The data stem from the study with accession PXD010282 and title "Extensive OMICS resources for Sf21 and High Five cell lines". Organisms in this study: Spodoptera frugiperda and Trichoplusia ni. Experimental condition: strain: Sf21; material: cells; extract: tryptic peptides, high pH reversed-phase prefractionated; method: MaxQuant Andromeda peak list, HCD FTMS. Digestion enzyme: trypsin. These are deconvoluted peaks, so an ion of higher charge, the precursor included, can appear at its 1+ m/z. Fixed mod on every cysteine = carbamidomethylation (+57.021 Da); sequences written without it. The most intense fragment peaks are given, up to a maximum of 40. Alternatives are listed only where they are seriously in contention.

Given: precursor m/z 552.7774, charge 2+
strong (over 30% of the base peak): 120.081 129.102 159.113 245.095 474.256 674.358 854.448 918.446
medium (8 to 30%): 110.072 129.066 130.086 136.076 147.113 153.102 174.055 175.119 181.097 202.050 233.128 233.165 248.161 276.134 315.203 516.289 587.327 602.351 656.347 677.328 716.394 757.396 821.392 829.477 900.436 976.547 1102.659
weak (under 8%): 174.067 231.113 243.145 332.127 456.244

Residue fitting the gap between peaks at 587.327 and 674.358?
Between the peaks lies a gap of 87.031, matching serine (S), for which the residue mass is 87.032.

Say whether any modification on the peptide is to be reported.
Yes, it bears oxidation on M4.

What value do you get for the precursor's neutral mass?
Subtract 1.00728 from the m/z and multiply the result by 2: 1103.540 Da.

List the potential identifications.
1. SVPM[+15.9949]SAGGVAGR - very strong

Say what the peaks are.
y8 (674.358) | y10 (918.446) | y10-CH4SO (854.448) | a2 (159.113) | y6 (516.289) | y9-CH4SO (757.396) | y9 (821.392) | y7 (587.327) | y10-H2O (900.436) | y8-H2O (656.347) | y1 (175.119) | internal-PM[+15.9949]S (332.127)

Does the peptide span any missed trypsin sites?
Count: 0.

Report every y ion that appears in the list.
y1, y6, y7, y8, y9 and y10.

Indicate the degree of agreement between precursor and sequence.
The deviation from the calculated m/z of 552.7769 is +0.8 ppm.

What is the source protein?
Uncharacterized protein LOC118277469 isoform X1 (LOC118277469, A0A9R0EX24, Spodoptera frugiperda), residues 9075 to 9086 (other genes whose proteins hold it: 2).